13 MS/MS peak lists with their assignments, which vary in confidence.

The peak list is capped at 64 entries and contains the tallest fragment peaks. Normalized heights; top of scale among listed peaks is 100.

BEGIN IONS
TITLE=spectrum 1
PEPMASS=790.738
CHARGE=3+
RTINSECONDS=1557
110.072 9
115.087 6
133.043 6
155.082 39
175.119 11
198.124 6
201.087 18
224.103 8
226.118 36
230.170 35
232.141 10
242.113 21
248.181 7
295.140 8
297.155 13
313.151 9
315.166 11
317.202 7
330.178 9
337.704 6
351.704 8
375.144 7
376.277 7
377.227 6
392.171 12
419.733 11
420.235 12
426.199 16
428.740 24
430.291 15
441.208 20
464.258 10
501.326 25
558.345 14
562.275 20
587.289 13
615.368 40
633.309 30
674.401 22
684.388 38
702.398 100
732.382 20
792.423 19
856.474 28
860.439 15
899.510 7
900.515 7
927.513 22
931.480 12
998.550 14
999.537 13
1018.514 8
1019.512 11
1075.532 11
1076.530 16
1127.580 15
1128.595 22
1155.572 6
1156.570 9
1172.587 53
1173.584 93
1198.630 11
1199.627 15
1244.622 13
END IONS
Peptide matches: {"[TMT6plex]-SLAGGSPGAAEAPGSAQVAGLC[Carbamidomethyl]GR": "secure"}
Cleavages seen: 21 of 23
Precursor neutral mass: 2369.192 Da
Explained peaks: y1 +R = 175.119 | y2 +G = 232.141 | y3 +C[Carbamidomethyl] = 392.171 | y5 +GL = 562.275 | y6 +A = 633.309 | y7 +V = 732.382 | y8 +Q = 860.439 | y9 +A = 931.480 | y10 +S = 1018.514 | y11 +G = 1075.532 | y12 +P = 1172.587 | b1 +[TMT6plex]-S = 317.202 | b2 +L = 430.291 | b3 +A = 501.326 | b4 +G = 558.345 | b5 +G = 615.368 | b6 +S = 702.398 | b8 +PG = 856.474 | b9 +A = 927.513 | b10 +A = 998.550 | b11 +E = 1127.580 | b12 +A = 1198.630 | y3-17 = 375.144 | y12-17 = 1155.572 | b6-18 = 684.388 | a6 = 674.401 | a9 = 899.510 | int PG = 155.082 | int AE = 201.087 | int GSP-18 = 224.103 | int PGA = 226.118 | int GSP = 242.113 | int PGAA = 297.155 | int SPGA = 313.151 | int PGAAE = 426.199 | int PGSAQ = 441.208 | immonium C(cam) = 133.043 | intact tag = 230.170 | a9 iso1 = 900.515 | y10 iso1 = 1019.512 | b12 iso1 = 1199.627

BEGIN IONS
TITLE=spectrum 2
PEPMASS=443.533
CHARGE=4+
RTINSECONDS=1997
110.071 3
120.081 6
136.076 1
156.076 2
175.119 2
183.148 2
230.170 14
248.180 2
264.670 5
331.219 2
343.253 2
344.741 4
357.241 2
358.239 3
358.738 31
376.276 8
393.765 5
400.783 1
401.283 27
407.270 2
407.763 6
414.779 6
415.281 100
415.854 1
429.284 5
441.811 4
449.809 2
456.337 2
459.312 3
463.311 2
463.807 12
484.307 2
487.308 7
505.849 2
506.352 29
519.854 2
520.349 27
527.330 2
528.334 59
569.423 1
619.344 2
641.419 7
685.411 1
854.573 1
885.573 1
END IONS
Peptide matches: {"[TMT6plex]-EK[TMT6plex]LPILC[Carbamidomethyl]T[Dehydrated]K[TMT6plex]": "probable"}
Cleavages seen: 7 of 8
Precursor neutral mass: 1770.103 Da
Explained peaks: y1 +K[TMT6plex] = 376.276 | y2 +T[Dehydrated] = 459.312 | y3 +C[Carbamidomethyl] = 619.344 | b2^2+ +[TMT6plex]-EK[TMT6plex] = 358.738 | b3^2+ +L = 415.281 | b4^2+ +P = 463.807 | b5^2+ +I = 520.349 | a1 = 331.219 | intact tag = 230.170

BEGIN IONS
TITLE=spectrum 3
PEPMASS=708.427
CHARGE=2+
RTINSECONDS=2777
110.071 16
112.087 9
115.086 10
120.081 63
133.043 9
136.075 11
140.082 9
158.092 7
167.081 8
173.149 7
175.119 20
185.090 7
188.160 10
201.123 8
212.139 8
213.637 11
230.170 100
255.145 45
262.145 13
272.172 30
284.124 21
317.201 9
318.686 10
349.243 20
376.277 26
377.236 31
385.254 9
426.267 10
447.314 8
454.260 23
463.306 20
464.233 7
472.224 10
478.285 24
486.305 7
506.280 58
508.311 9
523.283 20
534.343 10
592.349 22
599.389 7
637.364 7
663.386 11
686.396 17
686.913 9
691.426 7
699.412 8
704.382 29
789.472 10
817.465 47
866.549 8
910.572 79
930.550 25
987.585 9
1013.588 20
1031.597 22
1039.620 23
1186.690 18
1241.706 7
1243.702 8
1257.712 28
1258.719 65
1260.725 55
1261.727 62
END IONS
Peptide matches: {"[TMT6plex]-FQ[Deamidated]PTLLTLPR": "secure"}
Cleavages seen: 8 of 9
Precursor neutral mass: 1414.839 Da
Explained peaks: y1 +R = 175.119 | y2 +P = 272.172 | y3 +L = 385.254 | y4 +T = 486.305 | y5 +L = 599.389 | y8 +PTL = 910.572 | y9 +Q[Deamidated] = 1039.620 | b1 +[TMT6plex]-F = 377.236 | b2 +Q[Deamidated] = 506.280 | b4 +PT = 704.382 | b5 +L = 817.465 | b6 +L = 930.550 | b7 +T = 1031.597 | y1-17 = 158.092 | y2-17 = 255.145 | b7-18 = 1013.588 | a1 = 349.243 | a2 = 478.285 | a5 = 789.472 | immonium R-17 = 112.087 | immonium F = 120.081 | intact tag = 230.170

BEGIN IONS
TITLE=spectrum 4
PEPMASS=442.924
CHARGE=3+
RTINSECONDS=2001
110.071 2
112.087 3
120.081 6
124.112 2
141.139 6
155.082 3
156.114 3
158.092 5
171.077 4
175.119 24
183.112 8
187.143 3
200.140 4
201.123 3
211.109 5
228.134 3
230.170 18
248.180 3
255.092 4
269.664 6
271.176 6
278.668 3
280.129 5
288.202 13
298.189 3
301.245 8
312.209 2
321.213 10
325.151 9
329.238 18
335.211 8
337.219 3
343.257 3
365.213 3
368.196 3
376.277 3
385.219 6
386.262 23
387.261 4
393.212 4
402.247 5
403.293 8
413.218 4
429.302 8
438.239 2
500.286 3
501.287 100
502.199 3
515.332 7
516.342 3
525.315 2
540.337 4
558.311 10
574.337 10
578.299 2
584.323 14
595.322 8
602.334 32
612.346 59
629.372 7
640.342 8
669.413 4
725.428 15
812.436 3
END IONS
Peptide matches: {"[TMT6plex]-VGDTLN[Ammonia-loss]LNLR": "favoured"}
Precursor neutral mass: 1325.750 Da
Explained peaks: y1 +R = 175.119 | y2 +L = 288.202 | y3 +N = 402.247 | y4 +L = 515.332 | y5 +N[Ammonia-loss] = 612.346 | y6 +L = 725.428 | b1 +[TMT6plex]-V = 329.238 | b2 +G = 386.262 | b3 +D = 501.287 | b4 +T = 602.334 | b6 +LN[Ammonia-loss] = 812.436 | y1-17 = 158.092 | y2-17 = 271.176 | y3-17 = 385.219 | y5-17 = 595.322 | b4-18 = 584.323 | a1 = 301.245 | a4 = 574.337 | int LN[Ammonia-loss]-28 = 183.112 | int LN-28 = 200.140 | int LN[Ammonia-loss] = 211.109 | int LN = 228.134 | int N[Ammonia-loss]LN = 325.151 | immonium R-17 = 112.087 | intact tag = 230.170

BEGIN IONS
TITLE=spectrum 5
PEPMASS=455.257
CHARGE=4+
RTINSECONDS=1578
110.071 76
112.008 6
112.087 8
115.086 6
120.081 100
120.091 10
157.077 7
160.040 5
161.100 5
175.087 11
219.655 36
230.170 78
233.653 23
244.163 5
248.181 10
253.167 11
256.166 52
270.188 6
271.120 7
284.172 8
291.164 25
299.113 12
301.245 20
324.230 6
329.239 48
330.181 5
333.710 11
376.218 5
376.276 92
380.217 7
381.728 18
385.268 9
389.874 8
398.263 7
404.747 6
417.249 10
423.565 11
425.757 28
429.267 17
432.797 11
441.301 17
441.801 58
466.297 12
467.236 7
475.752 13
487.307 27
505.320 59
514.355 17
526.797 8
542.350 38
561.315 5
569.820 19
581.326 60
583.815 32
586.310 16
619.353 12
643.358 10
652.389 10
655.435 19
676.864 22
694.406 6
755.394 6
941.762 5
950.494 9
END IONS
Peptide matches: {"[TMT6plex]-VHDIRW[Oxidation]NFEK[TMT6plex]": "probable"}
Cleavages seen: 9 of 9
Precursor neutral mass: 1816.999 Da
Explained peaks: y1 +K[TMT6plex] = 376.276 | y2 +E = 505.320 | y2^2+ = 253.167 | y3 +F = 652.389 | y7^2+ = 619.353 | y8^2+ +D = 676.864 | b1 +[TMT6plex]-V = 329.239 | b2 +H = 466.297 | b2^2+ = 233.653 | b3 +D = 581.326 | b3^2+ = 291.164 | b4 +I = 694.406 | b5^2+ +R = 425.757 | b5^3+ = 284.172 | b6^2+ +W[Oxidation] = 526.797 | b7^2+ +N = 583.815 | y2-18 = 487.307 | y5-18 = 950.494 | y5-18^2+ = 475.752 | b5-17^2+ = 417.249 | a1 = 301.245 | int IRW[Oxidation]N = 586.310 | immonium H = 110.071 | immonium R-17 = 112.087 | immonium F = 120.081 | intact tag = 230.170

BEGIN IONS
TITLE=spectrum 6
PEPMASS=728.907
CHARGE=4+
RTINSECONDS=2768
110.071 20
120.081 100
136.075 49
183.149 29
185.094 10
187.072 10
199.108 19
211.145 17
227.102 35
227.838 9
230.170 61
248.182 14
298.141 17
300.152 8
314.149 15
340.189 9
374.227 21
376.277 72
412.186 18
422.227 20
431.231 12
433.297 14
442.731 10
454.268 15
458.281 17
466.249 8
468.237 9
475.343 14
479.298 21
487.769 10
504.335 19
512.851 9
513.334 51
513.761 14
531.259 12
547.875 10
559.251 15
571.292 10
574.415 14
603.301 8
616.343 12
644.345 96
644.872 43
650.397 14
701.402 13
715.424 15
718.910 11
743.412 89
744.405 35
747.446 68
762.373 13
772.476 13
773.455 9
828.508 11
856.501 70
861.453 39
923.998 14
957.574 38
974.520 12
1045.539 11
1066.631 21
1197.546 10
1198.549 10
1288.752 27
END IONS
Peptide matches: {"[TMT6plex]-K[Succinyl]GEVLPLPEANFPSFPLPHHK[TMT6plex]": "probable"}
Cleavages seen: 11 of 20
Precursor neutral mass: 2911.599 Da
Explained peaks: y1 +K[TMT6plex] = 376.277 | y2 +H = 513.334 | y3 +H = 650.397 | y4 +P = 747.446 | y4^2+ = 374.227 | y6 +PL = 957.574 | y6^2+ = 479.298 | y9 +PSF = 1288.752 | y9^2+ = 644.872 | y14^2+ = 923.998 | y14^3+ = 616.343 | b1 +[TMT6plex]-K[Succinyl] = 458.281 | b3 +GE = 644.345 | b4 +V = 743.412 | b5 +L = 856.501 | b7 +PL = 1066.631 | a4 = 715.424 | a5 = 828.508 | int LP-28 = 183.149 | int PS = 185.094 | int GE = 187.072 | int PE-28 = 199.108 | int LP = 211.145 | int PE = 227.102 | int PEA = 298.141 | int LPE = 340.189 | int PEAN = 412.186 | int PEANF = 559.251 | immonium H = 110.071 | immonium F = 120.081 | intact tag = 230.170

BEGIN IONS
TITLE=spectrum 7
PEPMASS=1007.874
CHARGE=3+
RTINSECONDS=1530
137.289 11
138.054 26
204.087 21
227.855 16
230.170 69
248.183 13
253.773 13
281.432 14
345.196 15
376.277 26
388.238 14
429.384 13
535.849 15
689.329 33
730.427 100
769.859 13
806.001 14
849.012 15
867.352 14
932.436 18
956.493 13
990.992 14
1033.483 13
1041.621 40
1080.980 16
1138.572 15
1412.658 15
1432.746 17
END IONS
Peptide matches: {"[TMT6plex]-DAGTDSGVTYESPNK[TMT6plex]PTIPQEK[TMT6plex]": "probable"}
Cleavages seen: 9 of 21
Precursor neutral mass: 3020.600 Da
Explained peaks: y1 +K[TMT6plex] = 376.277 | y4 +PQE = 730.427 | y7 +PTI = 1041.621 | y11^2+ = 849.012 | b1 +[TMT6plex]-D = 345.196 | b5 = 689.329 | b8 +SGV = 932.436 | b9 +T = 1033.483 | b12 +YES = 1412.658 | b15^2+ +PNK[TMT6plex] = 990.992 | a2 = 388.238 | intact tag = 230.170

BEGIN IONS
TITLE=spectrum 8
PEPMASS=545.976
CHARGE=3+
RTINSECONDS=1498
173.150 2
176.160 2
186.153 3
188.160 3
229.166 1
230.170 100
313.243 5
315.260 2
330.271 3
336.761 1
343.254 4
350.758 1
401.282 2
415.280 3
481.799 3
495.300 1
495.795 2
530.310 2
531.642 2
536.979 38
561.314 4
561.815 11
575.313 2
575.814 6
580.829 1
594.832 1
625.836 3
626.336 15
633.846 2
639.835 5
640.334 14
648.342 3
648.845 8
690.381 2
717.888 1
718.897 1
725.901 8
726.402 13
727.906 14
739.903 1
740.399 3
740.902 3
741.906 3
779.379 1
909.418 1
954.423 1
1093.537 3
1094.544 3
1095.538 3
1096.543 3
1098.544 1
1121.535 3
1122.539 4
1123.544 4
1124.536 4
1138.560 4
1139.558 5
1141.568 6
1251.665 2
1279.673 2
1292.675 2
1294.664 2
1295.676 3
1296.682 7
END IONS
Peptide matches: {"[TMT6plex]-IK[TMT6plex]EC[Carbamidomethyl]C[Carbamidomethyl]E[Dehydrated]K[TMT6plex]": "outside chance", "[TMT6plex]-LK[TMT6plex]EC[Carbamidomethyl]C[Carbamidomethyl]E[Dehydrated]K[TMT6plex]": "outside chance"}
Precursor neutral mass: 1634.906 Da
Explained peaks, taking the likeliest candidate: b1 +[TMT6plex]-I = 343.254 | b2^2+ +K[TMT6plex] = 350.758 | b3^2+ +E = 415.280 | b4^2+ +C[Carbamidomethyl] = 495.300 | b5^2+ +C[Carbamidomethyl] = 575.313 | a1 = 315.260 | intact tag = 230.170

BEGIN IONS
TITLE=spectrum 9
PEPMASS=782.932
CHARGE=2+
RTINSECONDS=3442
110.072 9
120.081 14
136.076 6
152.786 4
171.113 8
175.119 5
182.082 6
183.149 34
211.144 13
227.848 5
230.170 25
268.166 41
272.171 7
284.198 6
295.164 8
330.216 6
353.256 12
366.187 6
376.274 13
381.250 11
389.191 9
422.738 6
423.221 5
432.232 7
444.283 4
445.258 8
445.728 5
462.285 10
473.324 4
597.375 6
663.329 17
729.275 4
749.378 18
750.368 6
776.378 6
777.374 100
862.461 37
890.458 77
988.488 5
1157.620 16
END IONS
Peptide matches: {"[TMT6plex]-SAGW[Dioxidation]NIPMAK[TMT6plex]": "probable"}
Cleavages seen: 5 of 9
Precursor neutral mass: 1563.849 Da
Explained peaks: y1 +K[TMT6plex] = 376.274 | b3 +[TMT6plex]-SAG = 445.258 | b4 +W[Dioxidation] = 663.329 | b5 +N = 777.374 | b6 +I = 890.458 | a5 = 749.378 | a6 = 862.461 | intact tag = 230.170

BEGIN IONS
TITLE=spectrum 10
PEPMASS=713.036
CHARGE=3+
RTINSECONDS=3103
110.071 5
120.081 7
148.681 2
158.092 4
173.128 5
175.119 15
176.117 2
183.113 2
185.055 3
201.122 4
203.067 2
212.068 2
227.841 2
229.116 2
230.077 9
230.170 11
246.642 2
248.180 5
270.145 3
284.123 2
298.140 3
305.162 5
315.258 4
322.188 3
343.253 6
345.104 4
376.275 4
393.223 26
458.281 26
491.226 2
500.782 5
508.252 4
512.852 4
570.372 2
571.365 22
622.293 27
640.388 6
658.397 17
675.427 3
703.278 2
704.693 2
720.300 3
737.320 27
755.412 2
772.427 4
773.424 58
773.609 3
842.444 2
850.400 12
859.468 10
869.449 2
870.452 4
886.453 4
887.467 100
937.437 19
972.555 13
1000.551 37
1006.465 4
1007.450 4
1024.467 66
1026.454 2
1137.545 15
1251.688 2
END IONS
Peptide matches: {"[TMT6plex]-IDLSN[Deamidated]NLISSIDNDAFR": "probable", "[TMT6plex]-IDLSNN[Deamidated]LISSIDNDAFR": "outside chance"}
Cleavages seen: 16 of 16
Precursor neutral mass: 2136.086 Da
Explained peaks, taking the likeliest candidate: y1 +R = 175.119 | y2 +F = 322.188 | y3 +A = 393.223 | y4 +D = 508.252 | y5 +N = 622.293 | y6 +D = 737.320 | y7 +I = 850.400 | y8 +S = 937.437 | y9 +S = 1024.467 | y10 +I = 1137.545 | b1 +[TMT6plex]-I = 343.253 | b2 +D = 458.281 | b3 +L = 571.365 | b4 +S = 658.397 | b5 +N[Deamidated] = 773.424 | b6 +N = 887.467 | b7 +L = 1000.551 | y1-17 = 158.092 | y2-17 = 305.162 | y4-17 = 491.226 | y6-17 = 720.300 | y9-18 = 1006.465 | y9-17 = 1007.450 | b4-18 = 640.388 | b5-18 = 755.412 | b6-18 = 869.449 | a1 = 315.258 | a6 = 859.468 | a7 = 972.555 | int LS-28 = 173.128 | int LS-18 = 183.113 | int SN[Deamidated]-18 = 185.055 | int LS = 201.122 | int SN[Deamidated] = 203.067 | int DL = 229.116 | int N[Deamidated]N = 230.077 | int DND = 345.104 | immonium F = 120.081 | intact tag = 230.170

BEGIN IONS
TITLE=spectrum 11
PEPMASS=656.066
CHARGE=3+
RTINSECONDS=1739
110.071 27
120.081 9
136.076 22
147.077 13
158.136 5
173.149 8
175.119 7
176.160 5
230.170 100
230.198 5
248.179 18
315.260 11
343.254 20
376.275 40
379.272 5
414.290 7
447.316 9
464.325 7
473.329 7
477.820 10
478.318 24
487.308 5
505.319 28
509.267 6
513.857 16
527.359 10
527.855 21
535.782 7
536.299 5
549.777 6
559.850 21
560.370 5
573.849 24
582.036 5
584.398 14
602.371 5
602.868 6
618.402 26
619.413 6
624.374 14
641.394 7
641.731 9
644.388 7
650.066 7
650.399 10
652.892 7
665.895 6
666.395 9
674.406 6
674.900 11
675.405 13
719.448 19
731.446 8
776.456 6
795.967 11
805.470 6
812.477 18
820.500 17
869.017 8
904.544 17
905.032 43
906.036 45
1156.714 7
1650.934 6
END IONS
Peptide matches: {"[TMT6plex]-LAK[TMT6plex]T[Dehydrated]YETTLEK[TMT6plex]": "uncertain", "[TMT6plex]-LAK[TMT6plex]TYE[Dehydrated]TTLEK[TMT6plex]": "uncertain"}
Precursor neutral mass: 1965.176 Da
Explained peaks, taking the likeliest candidate: y1 +K[TMT6plex] = 376.275 | y2 +E = 505.319 | y3 +L = 618.402 | y4 +T = 719.448 | y5 +T = 820.500 | y10^2+ = 812.477 | b1 +[TMT6plex]-L = 343.254 | b2 +A = 414.290 | b6^2+ = 573.849 | b7^2+ +T = 624.374 | b8^2+ +T = 674.900 | b9^2+ +L = 731.446 | b10^2+ +E = 795.967 | y2-18 = 487.308 | b8-18^2+ = 665.895 | b8-17^2+ = 666.395 | a1 = 315.260 | precursor-18^3+ = 650.066 | precursor-17^3+ = 650.399 | int AK[TMT6plex]T[Dehydrated]Y = 675.405 | immonium Y = 136.076 | intact tag = 230.170

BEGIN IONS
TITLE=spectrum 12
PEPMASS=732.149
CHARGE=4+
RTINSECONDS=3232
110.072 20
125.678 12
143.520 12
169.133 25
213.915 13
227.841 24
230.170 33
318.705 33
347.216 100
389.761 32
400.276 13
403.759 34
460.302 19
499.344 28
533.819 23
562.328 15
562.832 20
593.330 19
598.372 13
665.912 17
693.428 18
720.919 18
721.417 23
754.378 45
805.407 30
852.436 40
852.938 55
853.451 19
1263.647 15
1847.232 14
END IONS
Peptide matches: {"[TMT6plex]-AVVHGILM[Oxidation]GVPVPFPIPEPDGC[Carbamidomethyl]K[TMT6plex] plus a sodium ion in place of a proton (+21.982 Da), site not determined": "probable"}
Precursor neutral mass: 2924.567 Da
Explained peaks: y3 +GC[Carbamidomethyl]K[TMT6plex] = 593.330 | y5 +PD = 805.407 | y11^2+ = 754.378 | y13^2+ +PV = 852.436 | y21^2+ = 1263.647 | b2 +[TMT6plex]-AV = 400.276 | b3 +V = 499.344 | b4^2+ +H = 318.705 | b5 +G = 693.428 | b5^2+ = 347.216 | b6^2+ +I = 403.759 | b7^2+ +L = 460.302 | b8^2+ +M[Oxidation] = 533.819 | b9^2+ +G = 562.328 | immonium H = 110.072 | intact tag = 230.170 | b9^2+ iso1 = 562.832 | y13^2+ iso1 = 852.938

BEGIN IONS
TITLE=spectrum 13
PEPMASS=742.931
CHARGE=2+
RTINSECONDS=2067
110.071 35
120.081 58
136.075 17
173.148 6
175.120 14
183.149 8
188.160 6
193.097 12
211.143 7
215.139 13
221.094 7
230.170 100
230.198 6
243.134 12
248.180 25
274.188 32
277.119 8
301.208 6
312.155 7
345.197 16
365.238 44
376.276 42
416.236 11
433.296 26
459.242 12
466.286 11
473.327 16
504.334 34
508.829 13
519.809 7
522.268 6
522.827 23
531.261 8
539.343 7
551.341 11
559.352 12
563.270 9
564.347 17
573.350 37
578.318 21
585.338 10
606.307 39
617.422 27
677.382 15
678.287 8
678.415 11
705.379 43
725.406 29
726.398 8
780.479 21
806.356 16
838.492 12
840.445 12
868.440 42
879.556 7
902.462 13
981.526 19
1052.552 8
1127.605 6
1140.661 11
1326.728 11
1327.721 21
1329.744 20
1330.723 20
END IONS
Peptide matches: {"[TMT6plex]-DGGFVYIAGK[TMT6plex]": "secure"}
Cleavages seen: 8 of 9
Precursor neutral mass: 1483.847 Da
Explained peaks: y1 +K[TMT6plex] = 376.276 | y2 +G = 433.296 | y3 +A = 504.334 | y4 +I = 617.422 | y5 +Y = 780.479 | y6 +V = 879.556 | y9 +GGF = 1140.661 | b1 +[TMT6plex]-D = 345.197 | b3 +GG = 459.242 | b4 +F = 606.307 | b5 +V = 705.379 | b6 +Y = 868.440 | b7 +I = 981.526 | b8 +A = 1052.552 | a5 = 677.382 | a6 = 840.445 | immonium F = 120.081 | immonium Y = 136.075 | intact tag = 230.170

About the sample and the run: Material from Homo sapiens was analysed. Recorded for this sample: material: vitreous humor. Protease for the digest: trypsin. Mass spectrometer Orbitrap Exploris 480, fragmentation HCD.